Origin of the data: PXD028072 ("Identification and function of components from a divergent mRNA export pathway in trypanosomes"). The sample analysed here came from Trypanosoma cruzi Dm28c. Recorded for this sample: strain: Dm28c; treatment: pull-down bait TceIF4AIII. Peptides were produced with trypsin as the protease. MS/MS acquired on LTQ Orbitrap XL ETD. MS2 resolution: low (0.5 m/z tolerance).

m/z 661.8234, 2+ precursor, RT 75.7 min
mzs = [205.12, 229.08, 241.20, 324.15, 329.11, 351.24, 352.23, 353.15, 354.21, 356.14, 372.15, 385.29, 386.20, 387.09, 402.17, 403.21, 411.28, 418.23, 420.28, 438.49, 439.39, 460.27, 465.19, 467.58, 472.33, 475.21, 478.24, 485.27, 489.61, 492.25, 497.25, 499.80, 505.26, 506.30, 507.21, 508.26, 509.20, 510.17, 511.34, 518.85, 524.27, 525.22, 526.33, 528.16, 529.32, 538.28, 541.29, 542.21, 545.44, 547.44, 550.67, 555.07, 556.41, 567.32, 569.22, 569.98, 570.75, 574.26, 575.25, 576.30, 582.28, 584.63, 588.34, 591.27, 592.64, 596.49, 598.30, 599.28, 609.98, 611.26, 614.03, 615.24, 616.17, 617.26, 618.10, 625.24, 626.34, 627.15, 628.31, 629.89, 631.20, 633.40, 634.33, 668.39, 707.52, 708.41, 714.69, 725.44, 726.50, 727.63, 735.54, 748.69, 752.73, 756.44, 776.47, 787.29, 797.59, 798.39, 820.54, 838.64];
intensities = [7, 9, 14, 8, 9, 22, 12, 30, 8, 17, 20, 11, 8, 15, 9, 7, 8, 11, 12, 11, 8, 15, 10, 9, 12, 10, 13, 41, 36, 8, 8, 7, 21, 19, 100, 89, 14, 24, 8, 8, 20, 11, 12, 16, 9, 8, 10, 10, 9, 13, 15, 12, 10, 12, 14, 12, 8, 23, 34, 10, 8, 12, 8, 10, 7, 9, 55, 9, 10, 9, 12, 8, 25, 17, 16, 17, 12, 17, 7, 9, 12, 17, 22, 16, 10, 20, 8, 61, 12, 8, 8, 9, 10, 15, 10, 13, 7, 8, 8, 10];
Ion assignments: b3 (372.15) | y3-H2O (402.17) | y3 (420.28) | b4 (485.27) | y4 (567.32) | b5 (598.30) | b5 M+1 (599.28) | y5 (668.39) | y6 (725.44) | y6 M+1 (726.50) | b7 (756.44) | y7 (838.64)
Suggested sequence: [Acetyl]-AEELLGTFNMR, probability 99%
Modified residues: acetylation on the N-terminus | Molecular formula: C57H91N15O19S | Precursor mass error: -1.1 ppm | Protein match: Uncharacterized protein (TCDM_07643, V5B9J8)